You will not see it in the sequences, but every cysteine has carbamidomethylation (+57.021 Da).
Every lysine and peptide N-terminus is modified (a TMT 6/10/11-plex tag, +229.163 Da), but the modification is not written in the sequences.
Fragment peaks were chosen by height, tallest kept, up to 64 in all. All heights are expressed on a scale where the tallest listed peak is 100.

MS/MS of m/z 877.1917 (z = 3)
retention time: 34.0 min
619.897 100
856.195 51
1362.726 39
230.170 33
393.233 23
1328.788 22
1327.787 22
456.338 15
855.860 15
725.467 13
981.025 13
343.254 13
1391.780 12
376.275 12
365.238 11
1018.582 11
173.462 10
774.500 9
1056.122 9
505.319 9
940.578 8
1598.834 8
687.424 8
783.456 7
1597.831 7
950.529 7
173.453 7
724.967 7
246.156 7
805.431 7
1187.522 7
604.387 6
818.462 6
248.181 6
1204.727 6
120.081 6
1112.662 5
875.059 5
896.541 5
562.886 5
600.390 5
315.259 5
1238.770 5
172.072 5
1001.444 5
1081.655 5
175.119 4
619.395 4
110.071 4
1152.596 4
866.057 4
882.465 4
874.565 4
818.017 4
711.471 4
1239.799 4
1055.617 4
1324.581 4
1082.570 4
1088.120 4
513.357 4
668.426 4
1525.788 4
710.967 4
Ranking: {"ILPNKVDPLVSLMM(ox)VEK": "about even", "ILPNKVDPLVSLM(ox)MVEK": "about even"}
These differ only in where the modification sits.
Measured neutral mass: 2628.553 Da
Peak identities (best match): 376.275 y1 | 505.319 y2 | 604.387 y3 | 882.465 y5 | 1082.570 y7 | 1391.780 y10 | 343.254 b1 | 456.338 b2 | 619.897 b7²⁺ | 668.426 b8²⁺ | 724.967 b9²⁺ | 774.500 b10²⁺ | 818.017 b11²⁺ | 874.565 b12²⁺ | 687.424 y4-CH4SO | 818.462 y5-CH4SO | 1018.582 y7-CH4SO | 1327.787 y10-CH4SO | 315.259 a1 | 855.860 precursor-CH4SO³⁺ | 783.456 internal PNKVD | 230.170 cleaved tag | 875.059 b12²⁺ 13C | 1328.788 y10-CH4SO 13C

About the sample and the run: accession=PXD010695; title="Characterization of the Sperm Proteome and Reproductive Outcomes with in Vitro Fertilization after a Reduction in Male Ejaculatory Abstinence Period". The sample analysed here came from Homo sapiens. Sample conditions: material: sperm from semen; clinical group: normal. Protein digestion was performed with trypsin. MS instrument: Orbitrap Fusion | fragmentation: HCD.